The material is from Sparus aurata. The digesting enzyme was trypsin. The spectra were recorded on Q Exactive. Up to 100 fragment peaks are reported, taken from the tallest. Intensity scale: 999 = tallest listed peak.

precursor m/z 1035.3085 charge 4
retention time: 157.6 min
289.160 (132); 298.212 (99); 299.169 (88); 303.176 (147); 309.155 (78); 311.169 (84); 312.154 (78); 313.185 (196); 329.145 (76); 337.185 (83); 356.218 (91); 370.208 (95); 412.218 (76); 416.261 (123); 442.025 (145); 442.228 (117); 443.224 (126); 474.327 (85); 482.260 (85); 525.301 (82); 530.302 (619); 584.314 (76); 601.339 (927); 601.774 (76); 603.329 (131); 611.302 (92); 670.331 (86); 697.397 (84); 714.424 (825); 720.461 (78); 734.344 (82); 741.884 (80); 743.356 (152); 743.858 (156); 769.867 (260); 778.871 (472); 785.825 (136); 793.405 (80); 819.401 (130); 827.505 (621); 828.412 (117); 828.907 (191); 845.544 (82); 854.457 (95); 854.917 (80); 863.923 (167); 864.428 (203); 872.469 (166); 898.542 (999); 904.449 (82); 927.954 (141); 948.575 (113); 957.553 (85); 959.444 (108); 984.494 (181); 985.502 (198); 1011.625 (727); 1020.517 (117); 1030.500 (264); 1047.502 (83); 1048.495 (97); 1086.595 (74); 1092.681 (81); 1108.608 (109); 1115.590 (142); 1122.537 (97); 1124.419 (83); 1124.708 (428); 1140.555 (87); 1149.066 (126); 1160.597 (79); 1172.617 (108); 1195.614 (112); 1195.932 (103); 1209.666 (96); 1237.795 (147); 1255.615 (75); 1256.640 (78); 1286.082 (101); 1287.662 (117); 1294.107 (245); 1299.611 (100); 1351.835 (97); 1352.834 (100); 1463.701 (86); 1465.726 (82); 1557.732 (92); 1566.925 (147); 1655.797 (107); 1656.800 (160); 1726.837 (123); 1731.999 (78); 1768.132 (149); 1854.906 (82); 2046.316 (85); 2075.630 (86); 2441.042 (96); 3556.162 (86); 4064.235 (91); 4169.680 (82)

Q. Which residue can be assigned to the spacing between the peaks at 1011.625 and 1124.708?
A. The peaks are 113.083 apart, matching leucine or isoleucine (L/I) with residue mass 113.084.

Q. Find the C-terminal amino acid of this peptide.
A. That is arginine (R).

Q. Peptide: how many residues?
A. Its length is 38 residues.

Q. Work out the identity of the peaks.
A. 303.18 is y2 | 416.26 is y3 | 530.30 is y4 | 601.34 is y5 | 714.42 is y6 | 827.51 is y7 | 898.54 is y8 | 1011.63 is y9 | 1124.71 is y10 | 1237.80 is y11 | 1351.84 is y12 | 1566.93 is y14 | 356.22 is b3 | 1030.50 is b10 | 1255.62 is b12 | 743.36 is b14++ | 778.87 is b15++ | 1655.80 is b16 | 828.41 is b16++ | 1726.84 is b17 | 863.92 is b17++ | 1854.91 is b18 | 927.95 is b18++ | 984.49 is b19++ | 584.31 is y5-NH3 | 697.40 is y6-NH3 | 482.26 is b5-H2O | 442.23 is b9-H2O++ | 734.34 is b14-H2O++ | 769.87 is b15-H2O++ | 819.40 is b16-H2O++ | 854.92 is b17-H2O++ | 298.21 is internal-LIA | 299.17 is internal-VAQ | 313.19 is internal-AQL | 329.15 is internal-AQE | 370.21 is internal-AVAQ | 443.22 is internal-NTNL | 743.86 is b14++ iso1 | 828.91 is b16++ iso1 | 864.43 is b17++ iso1 | 1352.83 is y12 iso1 | 1656.80 is b16 iso1

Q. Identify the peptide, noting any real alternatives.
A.
1) EILSGTGDKEPQTEAVAQLAQELYNTNLLIALIANLQR	high, 99%

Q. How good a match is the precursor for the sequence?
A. By calculation the m/z is 1035.3062, which means an error of +2.2 ppm.

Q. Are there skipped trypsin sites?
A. Cleavage did not occur after K9; the total is 1.